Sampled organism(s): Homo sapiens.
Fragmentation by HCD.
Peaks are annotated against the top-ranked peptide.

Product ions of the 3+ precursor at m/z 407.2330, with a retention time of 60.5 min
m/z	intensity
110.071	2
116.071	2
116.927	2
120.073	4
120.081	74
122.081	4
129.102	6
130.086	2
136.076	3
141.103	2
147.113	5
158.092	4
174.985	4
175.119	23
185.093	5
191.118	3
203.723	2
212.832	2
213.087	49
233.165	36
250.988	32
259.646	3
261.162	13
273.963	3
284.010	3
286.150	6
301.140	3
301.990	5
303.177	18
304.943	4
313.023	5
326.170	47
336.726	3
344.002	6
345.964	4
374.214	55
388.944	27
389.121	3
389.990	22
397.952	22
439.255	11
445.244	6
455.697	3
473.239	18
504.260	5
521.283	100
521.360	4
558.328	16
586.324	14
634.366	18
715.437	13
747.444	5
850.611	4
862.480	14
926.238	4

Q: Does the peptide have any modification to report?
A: None to report.

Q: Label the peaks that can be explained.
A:
y1 +R: 175.119
y2 +Q: 303.177
y3 +A: 374.214
y4 +F: 521.283
y5 +L: 634.366
y6 +L: 747.444
y7 +D: 862.480
b2 +FI: 261.162
b4 +PD: 473.239
b5 +L: 586.324
y1-NH3: 158.092
y2-NH3: 286.150
y4-NH3: 504.260
a2: 233.165
a4: 445.244
a5: 558.328
PD-CO internal: 185.093
PD internal: 213.087
IPD internal: 326.170
IPDL internal: 439.255
imm F: 120.081

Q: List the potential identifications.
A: FIPDLLFAQR
Certainty: 99%
Alternatives: none found

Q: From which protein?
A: Paired amphipathic helix protein Sin3a (SIN3A, Q96ST3), residues 819 to 828.